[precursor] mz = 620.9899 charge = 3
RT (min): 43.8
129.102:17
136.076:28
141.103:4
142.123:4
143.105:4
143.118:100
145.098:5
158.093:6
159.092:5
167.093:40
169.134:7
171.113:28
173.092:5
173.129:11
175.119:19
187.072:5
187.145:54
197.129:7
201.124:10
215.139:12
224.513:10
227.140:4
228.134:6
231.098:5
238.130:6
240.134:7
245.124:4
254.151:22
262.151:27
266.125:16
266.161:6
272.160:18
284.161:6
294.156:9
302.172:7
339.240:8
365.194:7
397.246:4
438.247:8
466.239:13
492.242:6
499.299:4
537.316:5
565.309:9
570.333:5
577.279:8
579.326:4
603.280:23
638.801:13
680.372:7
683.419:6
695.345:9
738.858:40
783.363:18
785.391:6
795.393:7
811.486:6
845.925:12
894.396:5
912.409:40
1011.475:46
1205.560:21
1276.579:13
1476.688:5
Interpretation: GITISIAH[+57.0215]VEYQTESR - high, 90%
Elemental formula: C80H129N23O28
Cleavages seen: 12 of 15
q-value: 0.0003
Species: Streptomyces peucetius
Measured neutral mass: 1859.948 Da
Residues whose order the peaks leave open: G1-I2, Y11-Q12, T13-E14
Fragment matches: y1 175.119, y2 262.151, y4 492.242, y6 783.363, y7 912.409, y8 1011.475, y9 1205.560, y9(2+) 603.280, y10(2+) 638.801, y11(2+) 695.345, y12(2+) 738.858, y13(2+) 795.393, y14(2+) 845.925, b2 171.113, b3 272.160, y1-NH3 158.093, y2-NH3 245.124, y7-H2O 894.396, b3-H2O 254.151, a2 143.118, int(IS-CO) 173.129, int(IT-CO) 187.145, int(IT-H2O) 197.129, int(IS) 201.124, int(IT) 215.139, int(TE) 231.098, int(AH[+57.0215]-CO) 238.130, int(AH[+57.0215]) 266.125, int(H[+57.0215]V-CO) 266.161, int(TIS-H2O) 284.161, int(H[+57.0215]V) 294.156, int(TIS) 302.172, int(AH[+57.0215]V) 365.194, int(SIAH[+57.0215]) 466.239, Y immonium 136.076

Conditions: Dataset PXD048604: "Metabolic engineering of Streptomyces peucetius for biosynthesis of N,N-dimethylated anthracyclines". Sample: Streptomyces peucetius subsp. caesius. Enzymatic digestion was performed using trypsin. Acquisition details: instrument Q Exactive HF, fragmentation HCD.